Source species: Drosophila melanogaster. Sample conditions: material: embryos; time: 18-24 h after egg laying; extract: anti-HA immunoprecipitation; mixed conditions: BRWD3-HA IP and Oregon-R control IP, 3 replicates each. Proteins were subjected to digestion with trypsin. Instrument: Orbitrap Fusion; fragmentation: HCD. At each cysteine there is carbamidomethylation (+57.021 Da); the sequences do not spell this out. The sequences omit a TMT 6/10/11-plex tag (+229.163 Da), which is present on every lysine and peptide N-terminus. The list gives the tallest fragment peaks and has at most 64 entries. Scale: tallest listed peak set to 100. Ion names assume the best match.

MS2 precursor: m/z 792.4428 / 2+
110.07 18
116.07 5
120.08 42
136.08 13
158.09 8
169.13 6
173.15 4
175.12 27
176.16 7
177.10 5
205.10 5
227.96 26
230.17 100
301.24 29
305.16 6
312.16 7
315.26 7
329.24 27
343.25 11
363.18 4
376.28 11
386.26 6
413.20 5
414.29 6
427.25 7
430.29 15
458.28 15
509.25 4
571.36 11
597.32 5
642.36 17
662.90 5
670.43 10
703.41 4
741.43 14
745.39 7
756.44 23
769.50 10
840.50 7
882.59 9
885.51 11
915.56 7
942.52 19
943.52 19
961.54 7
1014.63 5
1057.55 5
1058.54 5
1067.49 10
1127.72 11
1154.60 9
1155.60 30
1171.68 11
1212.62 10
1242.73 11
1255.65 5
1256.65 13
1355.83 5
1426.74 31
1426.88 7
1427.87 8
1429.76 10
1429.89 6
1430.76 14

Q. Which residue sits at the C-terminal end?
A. Residue: arginine (R).

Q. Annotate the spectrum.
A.
120.08  imm F
158.09  y1-NH3
175.12  y1
230.17  whole tag
301.24  a1
305.16  y2-NH3
312.16  int(PDV)
329.24  b1
413.20  int(TPDV)
430.29  b2
509.25  y4-NH3
597.32  y5
642.36  b4
741.43  b5
840.50  b6
942.52  y8
943.52  y8 isotope
1057.55  y9
1154.60  y10
1255.65  y11

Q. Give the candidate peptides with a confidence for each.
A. VTPDVVFAFGFR [99%]